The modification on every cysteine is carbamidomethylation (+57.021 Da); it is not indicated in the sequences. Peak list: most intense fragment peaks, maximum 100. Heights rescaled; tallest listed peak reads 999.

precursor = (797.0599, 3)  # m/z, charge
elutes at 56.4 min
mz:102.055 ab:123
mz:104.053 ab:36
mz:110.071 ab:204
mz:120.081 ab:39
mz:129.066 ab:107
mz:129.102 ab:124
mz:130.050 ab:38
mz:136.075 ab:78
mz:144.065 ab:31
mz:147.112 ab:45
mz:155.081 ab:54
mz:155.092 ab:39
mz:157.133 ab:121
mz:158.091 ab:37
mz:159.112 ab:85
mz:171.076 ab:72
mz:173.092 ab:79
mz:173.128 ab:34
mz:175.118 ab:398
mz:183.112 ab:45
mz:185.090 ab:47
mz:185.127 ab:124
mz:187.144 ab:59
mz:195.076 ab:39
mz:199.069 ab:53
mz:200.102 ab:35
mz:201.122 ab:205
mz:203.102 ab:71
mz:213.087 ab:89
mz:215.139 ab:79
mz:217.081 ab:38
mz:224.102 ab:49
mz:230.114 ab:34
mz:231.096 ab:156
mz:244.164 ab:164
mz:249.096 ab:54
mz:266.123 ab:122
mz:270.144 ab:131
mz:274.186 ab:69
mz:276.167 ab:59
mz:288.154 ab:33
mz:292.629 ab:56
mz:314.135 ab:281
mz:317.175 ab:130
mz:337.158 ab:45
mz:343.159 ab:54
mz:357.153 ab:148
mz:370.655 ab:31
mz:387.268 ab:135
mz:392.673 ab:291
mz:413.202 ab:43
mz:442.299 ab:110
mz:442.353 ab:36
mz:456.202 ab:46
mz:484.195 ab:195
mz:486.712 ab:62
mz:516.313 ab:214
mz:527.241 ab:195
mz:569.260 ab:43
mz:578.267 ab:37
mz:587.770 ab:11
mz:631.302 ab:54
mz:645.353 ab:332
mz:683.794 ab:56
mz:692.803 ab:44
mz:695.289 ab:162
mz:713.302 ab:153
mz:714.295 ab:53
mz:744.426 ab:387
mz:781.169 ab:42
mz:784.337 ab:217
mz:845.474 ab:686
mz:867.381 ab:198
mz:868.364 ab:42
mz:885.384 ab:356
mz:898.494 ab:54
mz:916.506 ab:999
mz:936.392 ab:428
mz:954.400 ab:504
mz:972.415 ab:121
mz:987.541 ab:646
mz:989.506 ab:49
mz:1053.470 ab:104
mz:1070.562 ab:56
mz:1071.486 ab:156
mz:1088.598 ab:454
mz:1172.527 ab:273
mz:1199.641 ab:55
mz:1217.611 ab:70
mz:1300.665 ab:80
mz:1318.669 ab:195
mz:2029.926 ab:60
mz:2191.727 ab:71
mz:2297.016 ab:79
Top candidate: HQAM[Oxidation]TQATSVTETAATVEEIVR
Est. probability: 0.99
Modified residues: oxidation on M4; Error: -0.5 ppm; Matched intensity: 74%; Cleavages seen: 19 of 21; Source protein: Methyl-accepting chemotaxis protein (HMPREF9195_00557, A0AA87TFQ9); Residues: 403-424; Neutral mass: 2388.158 Da
Labelled peaks: y1 at 175.118 | y2 at 274.186 | y3 at 387.268 | y4 at 516.313 | y5 at 645.353 | y6 at 744.426 | y7 at 845.474 | y8 at 916.506 | y9 at 987.541 | y10 at 1088.598 | y12 at 1318.669 | b2 at 266.123 | b3 at 337.158 | b4 at 484.195 | b6 at 713.302 | b6²⁺ at 357.153 | b7 at 784.337 | b7²⁺ at 392.673 | b8 at 885.384 | b9 at 972.415 | b9²⁺ at 486.712 | b10 at 1071.486 | b11 at 1172.527 | y1-NH3 at 158.091 | y8-H2O at 898.494 | y12-H2O at 1300.665 | b2-NH3 at 249.096 | b6-H2O at 695.289 | b8-H2O at 867.381 | b8-NH3 at 868.364 | b9-H2O at 954.400 | b10-H2O at 1053.470 | b10-H2O²⁺ at 527.241 | b13-H2O²⁺ at 692.803 | a4 at 456.202 | AT-H2O internal at 155.081 | AT internal at 173.092 | VT-CO internal at 173.128 | VT-H2O internal at 183.112 | QA internal at 200.102 | VT internal at 201.122 | TE-CO internal at 203.102 | TE-H2O internal at 213.087 | TQ internal at 230.114 | TE internal at 231.096 | TSV-H2O internal at 270.144 | TSV internal at 288.154 | imm. E at 102.055 | imm. M at 104.053 | imm. H at 110.071

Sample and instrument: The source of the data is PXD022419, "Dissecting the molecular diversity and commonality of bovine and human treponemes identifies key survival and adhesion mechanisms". Experimental condition: material: cell pellet. The protein sample was treated with trypsin for digestion. Spectrometer: Q Exactive.